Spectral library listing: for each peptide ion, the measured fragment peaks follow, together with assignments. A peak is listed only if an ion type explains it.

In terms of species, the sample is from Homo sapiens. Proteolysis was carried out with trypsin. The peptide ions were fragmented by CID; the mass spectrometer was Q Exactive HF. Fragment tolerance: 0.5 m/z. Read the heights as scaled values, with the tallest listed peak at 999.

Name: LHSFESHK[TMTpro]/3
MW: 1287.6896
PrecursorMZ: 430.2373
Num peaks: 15
223.2 29 a2
251.2 247 b2
320.3 33 b3-H2O
338.3 258 b3
386.7 147 y7-H2O 3+
392.6 409 y7 3+
424.3 343 parent-H2O 3+
451.3 125 y1
452.2 18 y1 isotope
476.4 99 y5 2+
510.9 111 y6-H2O 2+
519.9 999 y6 2+
588.5 81 y2 or y7 2+
614.3 43 b5
615.3 14 b5 isotope
P(correct): 0.99

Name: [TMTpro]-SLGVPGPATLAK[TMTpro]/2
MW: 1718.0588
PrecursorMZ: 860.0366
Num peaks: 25
392.3 47 b1
451.3 109 y1
522.4 84 y2
562.3 250 b3
563.3 39 b3 isotope
633.4 138 a4
635.4 63 y3
643.4 36 b4-H2O
661.4 750 b4
662.5 105 b4 isotope
736.5 48 y4
807.5 108 y5
815.5 55 b6
816.6 30 b6 isotope
851.1 169 parent-H2O 2+
904.6 49 y6
961.6 37 y7
1040.6 36 y8-H2O
1058.7 999 y8
1059.6 221 y8 isotope
1084.6 28 b9
1157.7 33 y9
1214.7 47 y10
1268.7 65 b11
1327.8 54 y11
P(correct): 0.99

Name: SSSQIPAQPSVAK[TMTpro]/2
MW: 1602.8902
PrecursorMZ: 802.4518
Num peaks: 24
372.2 23 b4-H2O
390.2 35 b4
451.3 93 y1
475.3 53 a5
485.2 58 b5-H2O
486.2 62 b5-NH3
503.3 197 b5
522.3 126 y2
523.2 15 y2 isotope
551.4 233 y8 2+
608.0 47 y9 2+
621.4 31 y3
671.5 36 b7
708.5 26 y4
781.3 93 b8-H2O
793.6 48 parent-H2O 2+
805.5 24 y5
933.6 39 y6
1004.6 20 y7
1082.5 48 b11
1083.5 16 b11 isotope
1101.6 999 y8
1102.6 175 y8 isotope
1153.6 31 b12
P(correct): 0.99